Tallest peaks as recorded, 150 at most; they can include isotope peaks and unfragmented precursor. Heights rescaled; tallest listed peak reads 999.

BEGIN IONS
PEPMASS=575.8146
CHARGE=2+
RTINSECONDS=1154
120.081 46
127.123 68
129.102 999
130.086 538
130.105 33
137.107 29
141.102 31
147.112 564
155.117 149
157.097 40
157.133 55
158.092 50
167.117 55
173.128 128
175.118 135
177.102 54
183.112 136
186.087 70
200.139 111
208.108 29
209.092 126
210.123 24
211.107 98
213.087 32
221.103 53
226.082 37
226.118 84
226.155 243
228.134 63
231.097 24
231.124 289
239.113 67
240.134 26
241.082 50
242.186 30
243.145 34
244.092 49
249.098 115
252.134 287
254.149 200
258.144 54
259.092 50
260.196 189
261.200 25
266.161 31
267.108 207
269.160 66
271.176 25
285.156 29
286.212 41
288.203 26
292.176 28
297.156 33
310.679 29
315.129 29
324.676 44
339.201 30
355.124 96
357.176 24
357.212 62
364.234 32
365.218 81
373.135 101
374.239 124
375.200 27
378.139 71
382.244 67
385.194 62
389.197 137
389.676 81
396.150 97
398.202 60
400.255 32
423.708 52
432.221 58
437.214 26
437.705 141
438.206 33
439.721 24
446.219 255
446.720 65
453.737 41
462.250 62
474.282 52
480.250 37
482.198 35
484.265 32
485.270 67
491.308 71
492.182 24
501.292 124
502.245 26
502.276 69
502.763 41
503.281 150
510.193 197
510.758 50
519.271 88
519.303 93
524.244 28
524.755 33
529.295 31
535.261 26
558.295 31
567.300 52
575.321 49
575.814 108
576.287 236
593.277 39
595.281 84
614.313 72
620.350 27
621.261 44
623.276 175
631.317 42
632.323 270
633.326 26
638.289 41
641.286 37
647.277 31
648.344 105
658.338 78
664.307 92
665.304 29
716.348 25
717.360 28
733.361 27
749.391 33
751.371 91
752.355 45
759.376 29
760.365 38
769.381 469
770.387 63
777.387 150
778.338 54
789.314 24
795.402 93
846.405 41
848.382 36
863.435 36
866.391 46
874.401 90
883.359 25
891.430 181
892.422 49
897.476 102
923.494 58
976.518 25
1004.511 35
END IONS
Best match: unidentified
Observed mass: 1149.615 Da

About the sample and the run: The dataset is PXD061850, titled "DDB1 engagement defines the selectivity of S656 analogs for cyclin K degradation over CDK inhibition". The analysed material came from Homo sapiens. Sample details: strain: OCI-AML5; material: cells. For digestion, trypsin was used. Instrument and fragmentation method: Q Exactive HF, HCD.